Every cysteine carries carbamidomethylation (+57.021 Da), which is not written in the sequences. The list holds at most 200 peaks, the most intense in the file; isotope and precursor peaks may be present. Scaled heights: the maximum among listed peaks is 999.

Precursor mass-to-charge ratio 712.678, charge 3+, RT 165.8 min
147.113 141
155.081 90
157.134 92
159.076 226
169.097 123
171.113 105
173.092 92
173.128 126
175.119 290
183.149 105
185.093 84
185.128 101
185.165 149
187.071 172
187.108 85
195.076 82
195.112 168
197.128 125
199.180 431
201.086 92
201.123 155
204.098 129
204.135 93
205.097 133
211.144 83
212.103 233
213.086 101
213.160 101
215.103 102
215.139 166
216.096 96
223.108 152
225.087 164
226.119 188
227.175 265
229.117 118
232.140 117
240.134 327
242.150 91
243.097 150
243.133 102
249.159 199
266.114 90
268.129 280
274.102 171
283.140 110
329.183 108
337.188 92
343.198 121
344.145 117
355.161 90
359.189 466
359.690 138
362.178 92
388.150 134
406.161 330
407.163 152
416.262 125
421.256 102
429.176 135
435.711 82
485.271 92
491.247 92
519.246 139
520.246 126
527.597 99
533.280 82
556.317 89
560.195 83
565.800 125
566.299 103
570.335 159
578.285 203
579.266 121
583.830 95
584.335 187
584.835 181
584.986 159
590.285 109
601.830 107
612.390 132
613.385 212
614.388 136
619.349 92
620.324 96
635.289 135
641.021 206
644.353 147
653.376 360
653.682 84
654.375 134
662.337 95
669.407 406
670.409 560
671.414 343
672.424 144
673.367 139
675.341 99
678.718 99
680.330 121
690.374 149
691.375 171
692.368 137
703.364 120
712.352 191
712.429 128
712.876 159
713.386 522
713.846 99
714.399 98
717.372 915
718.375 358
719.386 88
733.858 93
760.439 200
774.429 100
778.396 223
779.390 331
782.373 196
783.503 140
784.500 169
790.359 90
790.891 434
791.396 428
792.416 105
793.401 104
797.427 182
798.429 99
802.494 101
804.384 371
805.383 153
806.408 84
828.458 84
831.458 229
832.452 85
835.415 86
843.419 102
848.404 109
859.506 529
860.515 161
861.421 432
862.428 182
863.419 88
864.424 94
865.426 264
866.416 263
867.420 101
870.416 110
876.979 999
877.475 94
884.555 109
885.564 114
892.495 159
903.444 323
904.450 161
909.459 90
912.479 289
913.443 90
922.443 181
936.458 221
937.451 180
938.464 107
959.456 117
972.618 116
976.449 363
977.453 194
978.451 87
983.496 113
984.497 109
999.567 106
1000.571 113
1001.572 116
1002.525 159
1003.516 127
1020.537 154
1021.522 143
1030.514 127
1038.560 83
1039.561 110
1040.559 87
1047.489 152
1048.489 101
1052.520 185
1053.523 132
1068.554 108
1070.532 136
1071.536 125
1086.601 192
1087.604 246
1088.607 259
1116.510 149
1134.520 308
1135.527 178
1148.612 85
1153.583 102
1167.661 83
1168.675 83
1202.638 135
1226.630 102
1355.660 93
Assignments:
ion	m/z
y1 +R	175.12
y5	620.32
y6 +P	717.37
y6^2+	359.19
y8 +GS	861.42
y9 +D	976.45
y10 +A	1047.49
y11 +S	1134.52
b2 +LL	227.18
b7	804.38
b8 +V	903.44
y5-64	556.32
y6-64	653.38
y8-64	797.43
y8-18	843.42
y10-64	983.50
y11-18	1116.51
a2	199.18
internal SAD	274.10
y6^2+ isotope	359.69
y6-64 isotope	654.38
y6 isotope	718.38
y8-64 isotope	798.43
b7 isotope	805.38
y8 isotope	862.43
b8 isotope	904.45
y9 isotope	977.45
y9 2nd isotope	978.45
y10-64 isotope	984.50
y10 isotope	1048.49
y11 isotope	1135.53
Hits: {"LLEEGFDVVSADGSPNM(+15.99)LAR": 0.90}
Modified residues: oxidation on M17
Theoretical neutral mass: 2135.0205 Da
Intensity explained: 22%
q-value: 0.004

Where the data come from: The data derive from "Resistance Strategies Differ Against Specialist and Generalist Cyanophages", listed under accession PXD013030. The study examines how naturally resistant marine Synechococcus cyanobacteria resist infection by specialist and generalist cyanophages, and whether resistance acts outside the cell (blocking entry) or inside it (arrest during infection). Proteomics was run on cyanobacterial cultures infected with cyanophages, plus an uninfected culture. Conditions of this sample: organism: Synechococcus; treatment: uninfected. The peptides result from digestion with trypsin. Acquisition: HCD on Q Exactive.